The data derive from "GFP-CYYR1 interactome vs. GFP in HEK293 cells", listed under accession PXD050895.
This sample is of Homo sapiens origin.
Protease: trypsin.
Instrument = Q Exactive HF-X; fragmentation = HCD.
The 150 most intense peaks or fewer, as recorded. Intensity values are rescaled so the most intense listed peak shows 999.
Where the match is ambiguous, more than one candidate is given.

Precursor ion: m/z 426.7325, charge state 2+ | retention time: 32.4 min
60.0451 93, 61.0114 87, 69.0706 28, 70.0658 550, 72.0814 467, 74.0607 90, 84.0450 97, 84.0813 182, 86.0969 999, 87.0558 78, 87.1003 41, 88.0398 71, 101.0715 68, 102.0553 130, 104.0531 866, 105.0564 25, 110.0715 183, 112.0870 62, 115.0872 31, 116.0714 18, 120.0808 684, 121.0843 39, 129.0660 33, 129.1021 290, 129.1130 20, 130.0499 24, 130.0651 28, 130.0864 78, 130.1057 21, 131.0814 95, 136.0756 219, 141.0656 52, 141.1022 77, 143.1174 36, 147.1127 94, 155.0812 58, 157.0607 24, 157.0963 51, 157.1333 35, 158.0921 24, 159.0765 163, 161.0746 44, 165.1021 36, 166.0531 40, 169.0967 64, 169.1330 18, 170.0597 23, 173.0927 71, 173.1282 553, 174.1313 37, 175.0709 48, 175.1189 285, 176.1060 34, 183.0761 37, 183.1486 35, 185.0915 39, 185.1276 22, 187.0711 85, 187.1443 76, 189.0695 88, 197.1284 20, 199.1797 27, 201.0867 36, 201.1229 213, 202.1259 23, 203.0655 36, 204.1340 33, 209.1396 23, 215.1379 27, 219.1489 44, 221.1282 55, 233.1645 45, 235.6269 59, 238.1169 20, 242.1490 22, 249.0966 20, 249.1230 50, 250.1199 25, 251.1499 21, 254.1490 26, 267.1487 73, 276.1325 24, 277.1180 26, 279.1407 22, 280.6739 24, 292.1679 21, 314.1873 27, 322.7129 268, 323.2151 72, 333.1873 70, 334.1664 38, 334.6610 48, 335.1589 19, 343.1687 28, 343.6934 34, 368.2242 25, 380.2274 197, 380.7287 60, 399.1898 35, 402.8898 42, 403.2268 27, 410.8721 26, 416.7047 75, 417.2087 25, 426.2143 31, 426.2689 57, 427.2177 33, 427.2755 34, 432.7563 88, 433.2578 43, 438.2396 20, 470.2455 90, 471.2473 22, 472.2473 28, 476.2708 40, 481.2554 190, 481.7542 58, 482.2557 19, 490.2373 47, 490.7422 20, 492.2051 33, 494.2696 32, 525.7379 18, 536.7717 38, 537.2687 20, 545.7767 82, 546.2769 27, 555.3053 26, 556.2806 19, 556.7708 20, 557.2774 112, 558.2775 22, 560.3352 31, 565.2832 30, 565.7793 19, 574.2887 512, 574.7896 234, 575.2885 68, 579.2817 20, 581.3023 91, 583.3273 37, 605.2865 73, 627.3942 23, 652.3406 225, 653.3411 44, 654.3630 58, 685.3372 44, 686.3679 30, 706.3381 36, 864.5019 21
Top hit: SLASYGVR
Probability correct: 98%
Modified residues: none
Elemental formula: C37H61N11O12
Calculated mass: 851.4501 Da
Error: +0.4 ppm
Bond coverage: 5 of 7
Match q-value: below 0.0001
Source protein: Sharpin (SHARPIN, Q9H0F6)
Organism: Homo sapiens
Observed mass: 851.450 Da
Ion assignments:
60.0451  a1
72.0814  immonium V
86.0969  immonium L/I
87.1003  immonium L/I isotope
112.0870  immonium R-NH3
129.1130  immonium R
136.0756  immonium Y
158.0921  y1-NH3
173.1282  a2
174.1313  a2 isotope
175.1189  y1
201.1229  b2
202.1259  b2 isotope
254.1490  b3-H2O
494.2696  y4
579.2817  b6
581.3023  y5
652.3406  y6
653.3411  y6 isotope
Further peaks fit a co-eluting peptide: EAVFFQSHSAR/3 at m/z 426.88, with b2 201.0867, y3 333.1873, y4 470.2455, y5 557.2774, y6 685.3372